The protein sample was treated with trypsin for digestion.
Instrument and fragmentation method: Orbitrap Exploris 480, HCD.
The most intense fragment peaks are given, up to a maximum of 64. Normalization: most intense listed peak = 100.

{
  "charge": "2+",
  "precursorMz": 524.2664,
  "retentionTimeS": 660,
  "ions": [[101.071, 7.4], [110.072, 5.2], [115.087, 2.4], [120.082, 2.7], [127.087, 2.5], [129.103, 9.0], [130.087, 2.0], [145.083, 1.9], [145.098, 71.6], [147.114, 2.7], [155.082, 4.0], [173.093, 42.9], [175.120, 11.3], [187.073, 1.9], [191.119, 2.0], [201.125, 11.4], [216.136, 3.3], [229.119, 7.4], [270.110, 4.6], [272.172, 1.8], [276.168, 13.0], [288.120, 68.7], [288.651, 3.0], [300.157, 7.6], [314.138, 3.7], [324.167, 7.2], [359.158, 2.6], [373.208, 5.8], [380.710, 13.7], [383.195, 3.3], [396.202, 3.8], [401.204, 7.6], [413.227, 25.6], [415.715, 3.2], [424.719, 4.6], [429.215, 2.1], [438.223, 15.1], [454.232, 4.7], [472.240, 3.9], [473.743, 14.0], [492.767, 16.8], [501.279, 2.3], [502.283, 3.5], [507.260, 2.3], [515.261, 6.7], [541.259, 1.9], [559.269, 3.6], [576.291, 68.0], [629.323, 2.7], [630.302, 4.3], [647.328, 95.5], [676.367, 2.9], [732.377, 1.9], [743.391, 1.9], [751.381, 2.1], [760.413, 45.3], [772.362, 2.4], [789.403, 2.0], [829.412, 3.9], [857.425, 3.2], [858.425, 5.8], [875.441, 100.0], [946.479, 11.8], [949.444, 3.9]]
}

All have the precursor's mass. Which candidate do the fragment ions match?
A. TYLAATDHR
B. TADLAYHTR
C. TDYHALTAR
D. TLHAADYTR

Candidate B. Matches among the b and y ions: 3 for A, 18 for B, 3 for C and 5 for D.

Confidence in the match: 0.99
Annotation: [(175.12, "y1"), (276.17, "y2"), (413.23, "y3"), (576.29, "y4"), (288.65, "y4++"), (647.33, "y5"), (324.17, "y5++"), (760.41, "y6"), (380.71, "y6++"), (875.44, "y7"), (438.22, "y7++"), (946.48, "y8"), (473.74, "y8++"), (173.09, "b2"), (288.12, "b3"), (401.20, "b4"), (472.24, "b5"), (772.36, "b7"), (396.20, "y3-NH3"), (559.27, "y4-NH3"), (629.32, "y5-H2O"), (630.30, "y5-NH3"), (743.39, "y6-NH3"), (857.43, "y7-H2O"), (429.22, "y7-H2O++"), (155.08, "b2-H2O"), (270.11, "b3-H2O"), (383.20, "b4-H2O"), (454.23, "b5-H2O"), (145.10, "a2"), (373.21, "a4"), (515.26, "parent-H2O++"), (187.07, "int. AD"), (201.13, "int. DL-CO"), (229.12, "int. DL"), (300.16, "int. ADL"), (110.07, "immonium H")]